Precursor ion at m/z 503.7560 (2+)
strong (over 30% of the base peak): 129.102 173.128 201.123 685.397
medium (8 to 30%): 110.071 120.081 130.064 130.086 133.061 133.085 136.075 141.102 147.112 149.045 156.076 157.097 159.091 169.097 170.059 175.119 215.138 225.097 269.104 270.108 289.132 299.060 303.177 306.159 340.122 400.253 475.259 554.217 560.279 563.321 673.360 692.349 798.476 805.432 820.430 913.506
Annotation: y1 175.119 | y2 303.177 | y4 560.279 | y5 673.360 | y6 820.430 | a2 306.159 | imm F 120.081 | imm W 159.091
Possible sequences:
* WFLQEQR, 0.90
Modifications: none; Calculated mass: 1005.5032 Da; Intensity explained: 20%; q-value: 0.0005; Observed mass: 1005.497 Da

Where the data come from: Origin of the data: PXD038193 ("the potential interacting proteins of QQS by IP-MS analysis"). Origin (species): Arabidopsis thaliana. The sample: material: anthers; time: flower stage 12-15; genotype: wild type; extract: anti-FLAG immunoprecipitation. Enzymatic digestion was performed using trypsin. Spectra were acquired by HCD fragmentation; the instrument was LTQ.